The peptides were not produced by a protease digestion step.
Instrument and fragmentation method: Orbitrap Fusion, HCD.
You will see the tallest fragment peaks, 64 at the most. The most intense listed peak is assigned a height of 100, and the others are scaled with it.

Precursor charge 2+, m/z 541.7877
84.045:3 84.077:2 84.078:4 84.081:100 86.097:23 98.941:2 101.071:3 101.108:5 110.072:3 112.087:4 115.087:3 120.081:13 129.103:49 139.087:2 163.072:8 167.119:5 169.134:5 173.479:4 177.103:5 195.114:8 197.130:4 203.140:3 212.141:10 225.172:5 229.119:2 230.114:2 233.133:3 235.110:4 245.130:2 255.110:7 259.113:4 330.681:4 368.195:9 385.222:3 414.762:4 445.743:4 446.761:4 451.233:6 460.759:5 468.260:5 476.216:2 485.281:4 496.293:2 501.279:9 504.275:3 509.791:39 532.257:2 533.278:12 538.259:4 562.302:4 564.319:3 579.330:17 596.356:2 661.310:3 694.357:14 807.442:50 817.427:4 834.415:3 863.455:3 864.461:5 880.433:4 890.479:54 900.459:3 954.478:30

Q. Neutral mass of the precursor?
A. 1081.561 Da, i.e. (m/z − 1.00728) × 2.

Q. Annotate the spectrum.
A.
163.072 y2+ +SG
579.330 y5+ +RIF
694.357 y6+ +D
807.442 y7+ +I
954.478 y8+ +M(+15.99)
330.681 b5++
460.759 b7++ +IF
504.275 b8++ +S
562.302 y5-NH3+
890.479 y8-CH4SO+
212.141 b2-CH4SO+
259.113 b2-NH3+
596.356 b5-CH4SO+
101.108 a1+
509.791 p-CH4SO++
533.278 p-NH3++
385.222 internal-IDR
532.257 internal-M(+15.99)IDR
84.081 imm K-NH3
86.097 imm L/I
112.087 imm R-NH3
120.081 imm F

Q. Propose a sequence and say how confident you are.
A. KM(+15.99)IDRIFSG
Certainty: firm